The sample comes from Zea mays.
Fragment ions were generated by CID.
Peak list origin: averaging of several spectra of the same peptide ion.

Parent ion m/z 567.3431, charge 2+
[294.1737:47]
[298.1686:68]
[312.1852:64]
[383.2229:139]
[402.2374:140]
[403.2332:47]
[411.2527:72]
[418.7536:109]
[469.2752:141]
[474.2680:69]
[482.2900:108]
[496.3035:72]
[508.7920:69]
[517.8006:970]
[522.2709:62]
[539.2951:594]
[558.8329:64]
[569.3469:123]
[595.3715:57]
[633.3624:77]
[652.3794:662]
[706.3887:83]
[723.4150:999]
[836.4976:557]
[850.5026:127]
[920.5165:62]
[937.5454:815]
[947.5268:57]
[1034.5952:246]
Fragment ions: y3+ +LNR 402.24 | y4+ +H 539.30 | y5+ +I 652.38 | y6+ +A 723.42 | y7+ +L 836.50 | y7++ 418.75 | y8+ +T 937.55 | y8++ 469.28 | y9+ +P 1034.60 | y9++ 517.80 | b3+ +VPT 298.17 | b4+ +L 411.25 | b5+ +A 482.29 | b6+ +I 595.37 | y4-NH3+ 522.27 | y6-NH3+ 706.39 | y8-NH3+ 920.52 | y9-H2O++ 508.79 | int. PTL-H2O 294.17 | int. PTL 312.19 | int. PTLA 383.22 | int. PTLAI 496.30 | int. PTLAIH 633.36
ID: VPTLAIHLNR
Confidence: almost certain, 99%
Mods: none; Elemental formula: C51H88N16O13; Explained intensity: 93%; Cleavages seen: 7 of 9; Order not fixed by the main ion series: L8-R10